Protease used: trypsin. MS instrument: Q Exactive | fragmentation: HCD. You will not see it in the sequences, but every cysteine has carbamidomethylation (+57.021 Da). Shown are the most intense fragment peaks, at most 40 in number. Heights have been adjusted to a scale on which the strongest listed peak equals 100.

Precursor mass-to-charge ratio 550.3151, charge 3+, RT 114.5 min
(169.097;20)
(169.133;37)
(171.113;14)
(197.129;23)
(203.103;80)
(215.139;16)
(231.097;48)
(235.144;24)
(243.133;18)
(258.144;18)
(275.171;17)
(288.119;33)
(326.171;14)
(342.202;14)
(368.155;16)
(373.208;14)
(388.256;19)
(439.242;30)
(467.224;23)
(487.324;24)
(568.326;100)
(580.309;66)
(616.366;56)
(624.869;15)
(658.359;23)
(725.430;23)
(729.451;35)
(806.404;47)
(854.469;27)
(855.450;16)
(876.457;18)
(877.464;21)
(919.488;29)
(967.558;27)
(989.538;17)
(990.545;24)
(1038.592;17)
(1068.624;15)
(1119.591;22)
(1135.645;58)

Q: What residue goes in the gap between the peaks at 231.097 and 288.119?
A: The spacing of 57.022 matches glycine (G), whose residue mass is 57.021.

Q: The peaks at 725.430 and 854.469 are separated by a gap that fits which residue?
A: The residue matching the gap of 129.039 is glutamate (E), residue mass 129.043.

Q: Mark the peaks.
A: 169.097: internal PA; 171.113: internal GI; 203.103: a2; 215.139: internal LE-CO; 231.097: b2; 243.133: internal LE; 288.119: b3; 568.326: y11^2; 624.869: y12^2; 725.430: y7; 854.469: y8; 967.558: y9; 1038.592: y10; 1135.645: y11

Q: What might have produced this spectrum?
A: {"TEGIIPALESAHAVIK": "very strong, 99%"}
Apparently also in the isolation window: VTEHIPEIIEVIQK/3 at m/z 549.98, with 275.171: y2; 388.256: y3; 467.224: b4; 487.324: y4; 580.309: b5; 616.366: y5; 729.451: y6; 806.404: b7; 919.488: b8; 1068.624: y9